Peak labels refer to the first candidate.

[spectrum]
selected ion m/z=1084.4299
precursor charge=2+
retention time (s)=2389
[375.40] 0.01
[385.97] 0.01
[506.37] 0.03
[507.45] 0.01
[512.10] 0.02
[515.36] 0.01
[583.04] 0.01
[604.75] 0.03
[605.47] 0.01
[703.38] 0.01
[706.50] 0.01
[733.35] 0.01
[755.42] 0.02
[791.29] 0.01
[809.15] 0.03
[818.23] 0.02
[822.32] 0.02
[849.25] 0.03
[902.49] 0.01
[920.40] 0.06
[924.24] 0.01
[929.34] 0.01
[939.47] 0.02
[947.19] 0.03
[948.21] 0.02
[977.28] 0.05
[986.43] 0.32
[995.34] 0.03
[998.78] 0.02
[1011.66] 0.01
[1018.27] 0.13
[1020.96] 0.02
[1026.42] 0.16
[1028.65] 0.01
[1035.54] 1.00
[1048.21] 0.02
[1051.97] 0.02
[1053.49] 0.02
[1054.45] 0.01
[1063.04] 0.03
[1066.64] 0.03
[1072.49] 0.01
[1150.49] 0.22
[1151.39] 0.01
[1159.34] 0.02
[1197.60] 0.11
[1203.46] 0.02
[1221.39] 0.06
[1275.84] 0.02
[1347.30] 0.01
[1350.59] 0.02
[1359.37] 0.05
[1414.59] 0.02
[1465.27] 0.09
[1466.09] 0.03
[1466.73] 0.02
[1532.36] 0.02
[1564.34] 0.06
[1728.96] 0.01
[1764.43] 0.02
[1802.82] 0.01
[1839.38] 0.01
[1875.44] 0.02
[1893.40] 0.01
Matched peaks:
ion	m/z
prec-H3PO4^2	1035.54
y9	1150.49
b8	1018.27
y12	1465.27
y13	1564.34
y10	1221.39
b8-H3PO4	920.40
b11	1359.37
b7	947.19
b4-H3PO4	506.37
b7-H3PO4	849.25
y6	809.15
y12 iso1	1466.09
b6	818.23
y11	1350.59
b7 iso1	948.21
y9 iso1	1151.39
b4-H3PO4 iso1	507.45
Candidate sequences:
* RS[Phospho]S[Phospho]LVDEAPEDEEFEQK	0.99
Modified residues: phosphorylation on S2 and phosphorylation on S3 | Elemental formula: C84H132N22O41P2 | Calculated mass: 2166.8396 Da | Precursor mass error: +2.6 ppm | Organism: Mus musculus | Observed mass: 2166.845 Da

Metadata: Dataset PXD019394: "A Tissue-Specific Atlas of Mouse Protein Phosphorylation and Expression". Sample from Mus musculus. Conditions of this sample: run type: fraction series; material: testis; extract: phosphopeptides, SCX-IMAC enrichment; fraction: 6. Digestion protease: trypsin. The measurements used LTQ Orbitrap as the mass spectrometer and CID for fragmentation. The fragment scans are low resolution (about ±0.5 m/z).